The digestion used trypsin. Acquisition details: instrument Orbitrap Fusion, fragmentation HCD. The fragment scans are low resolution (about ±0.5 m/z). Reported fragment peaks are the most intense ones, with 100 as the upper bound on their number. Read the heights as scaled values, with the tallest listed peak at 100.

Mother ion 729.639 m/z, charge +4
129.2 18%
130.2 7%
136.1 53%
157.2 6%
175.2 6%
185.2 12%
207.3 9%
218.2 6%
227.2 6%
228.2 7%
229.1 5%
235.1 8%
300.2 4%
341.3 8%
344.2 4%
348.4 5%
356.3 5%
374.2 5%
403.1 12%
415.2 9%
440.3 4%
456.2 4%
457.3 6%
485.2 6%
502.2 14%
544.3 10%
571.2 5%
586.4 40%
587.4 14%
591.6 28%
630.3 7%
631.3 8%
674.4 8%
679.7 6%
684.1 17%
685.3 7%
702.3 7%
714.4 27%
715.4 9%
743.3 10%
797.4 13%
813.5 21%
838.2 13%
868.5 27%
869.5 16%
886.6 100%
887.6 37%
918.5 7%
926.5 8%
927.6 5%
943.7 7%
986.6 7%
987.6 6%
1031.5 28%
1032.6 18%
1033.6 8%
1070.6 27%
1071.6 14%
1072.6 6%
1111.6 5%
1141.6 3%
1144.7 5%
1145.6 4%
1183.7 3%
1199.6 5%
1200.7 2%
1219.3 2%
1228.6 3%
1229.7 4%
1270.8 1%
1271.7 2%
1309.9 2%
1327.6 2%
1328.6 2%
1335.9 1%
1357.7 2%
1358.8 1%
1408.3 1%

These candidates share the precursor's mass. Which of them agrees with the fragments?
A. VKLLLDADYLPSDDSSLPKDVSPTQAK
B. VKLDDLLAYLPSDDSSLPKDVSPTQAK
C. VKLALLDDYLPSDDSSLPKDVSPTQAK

Best fit: B
The b and y ion matches total 19 for A, 23 for B and 19 for C.

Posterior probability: 99%
Peak assignments:
- y2, 218.2
- y5, 544.3
- y6, 631.3
- y10, 1070.6
- y11, 1183.7
- y13, 1357.7
- y16++, 838.2
- y17++, 886.6
- y17+++, 591.6
- b2, 228.2
- b3, 341.3
- b4, 456.2
- b5, 571.2
- b7, 797.4
- b8, 868.5
- b9, 1031.5
- b10, 1144.7
- immonium Y, 136.1
- b8 13C, 869.5
- b9 13C, 1032.6
- y10 13C, 1071.6
- b10 13C, 1145.6
- y13 13C, 1358.8